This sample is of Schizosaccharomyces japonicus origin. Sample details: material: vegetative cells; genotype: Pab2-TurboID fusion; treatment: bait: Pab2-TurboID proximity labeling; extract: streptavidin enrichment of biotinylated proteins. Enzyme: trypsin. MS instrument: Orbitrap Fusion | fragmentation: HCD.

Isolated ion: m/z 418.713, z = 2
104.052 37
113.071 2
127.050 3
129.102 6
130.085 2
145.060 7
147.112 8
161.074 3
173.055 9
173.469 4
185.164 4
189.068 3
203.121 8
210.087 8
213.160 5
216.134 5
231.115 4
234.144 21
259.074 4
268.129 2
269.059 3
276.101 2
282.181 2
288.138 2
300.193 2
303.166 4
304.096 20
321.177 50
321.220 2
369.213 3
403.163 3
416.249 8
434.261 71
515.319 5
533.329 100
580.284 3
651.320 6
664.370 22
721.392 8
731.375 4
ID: DGMVLSSK
Estimated probability: 99%
Alternative assignments: none in contention
Elemental formula: C34H61N9O13S; Theoretical neutral mass: 835.4110 Da; Share of listed intensity explained: 91%; Cleavages seen: 7 of 7; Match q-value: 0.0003; Species: Schizosaccharomyces japonicus; Neutral mass: 835.411 Da; Order not shown by the fragments: none
What each peak is: 104.052 [imm. M], 129.102 [y1-H2O+], 130.085 [y1-NH3+], 145.060 [a2+], 147.112 [y1+], 161.074 [int GM-CO], 173.055 [b2+], 185.164 [int VL-CO], 189.068 [int GM], 203.121 [int MV-CO], 213.160 [int VL], 216.134 [y2-H2O+], 231.115 [int MV], 234.144 [y2+], 276.101 [a3+], 282.181 [int VLS-H2O], 288.138 [int GMV], 300.193 [int VLS], 303.166 [y3-H2O+], 304.096 [b3+], 321.177 [y3+], 403.163 [b4+], 416.249 [y4-H2O+], 434.261 [y4+], 515.319 [y5-H2O+], 533.329 [y5+], 664.370 [y6+], 721.392 [y7+]